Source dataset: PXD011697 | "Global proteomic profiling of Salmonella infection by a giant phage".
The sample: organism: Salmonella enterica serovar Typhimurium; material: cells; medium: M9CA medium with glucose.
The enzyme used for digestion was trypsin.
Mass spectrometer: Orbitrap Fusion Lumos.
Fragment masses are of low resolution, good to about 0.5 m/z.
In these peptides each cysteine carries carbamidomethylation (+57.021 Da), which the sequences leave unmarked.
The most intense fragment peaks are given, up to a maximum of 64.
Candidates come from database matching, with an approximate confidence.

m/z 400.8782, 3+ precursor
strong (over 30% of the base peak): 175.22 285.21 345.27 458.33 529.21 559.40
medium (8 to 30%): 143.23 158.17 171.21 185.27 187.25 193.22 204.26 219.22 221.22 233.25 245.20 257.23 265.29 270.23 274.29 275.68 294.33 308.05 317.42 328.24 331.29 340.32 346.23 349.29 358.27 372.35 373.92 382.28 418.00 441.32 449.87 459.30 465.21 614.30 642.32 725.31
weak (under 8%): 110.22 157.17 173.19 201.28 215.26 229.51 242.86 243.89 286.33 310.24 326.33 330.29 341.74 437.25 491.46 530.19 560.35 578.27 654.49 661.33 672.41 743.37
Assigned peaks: 175.22 = y(1); 274.29 = y(2); 345.27 = y(3); 173.19 = y(3)++; 458.33 = y(4); 559.40 = y(5); 672.41 = y(6); 285.21 = b(2); 143.23 = b(2)++; 382.28 = b(3); 529.21 = b(4); 265.29 = b(4)++; 642.32 = b(5); 743.37 = b(6); 372.35 = b(6)++; 157.17 = y(1)-H2O; 158.17 = y(1)-NH3; 441.32 = y(4)-NH3; 654.49 = y(6)-H2O; 725.31 = b(6)-H2O; 257.23 = y(2)-NH3 or a(2); 110.22 = Imm-H; 459.30 = y(4) 13C; 530.19 = b(4) 13C; 560.35 = y(5) 13C
Assignment: M[Oxidation]HPM[Oxidation]LTIAVR
Confidence: firm
Alternatives: nothing close
Mods: oxidation on M1 and oxidation on M4 | Elemental formula: C51H89N15O14S2 | Calculated mass: 1199.6155 Da | Precursor error: -2.3 ppm | Bonds covered: 8 of 9 | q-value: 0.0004 | Stretches of unproven order: M1-H2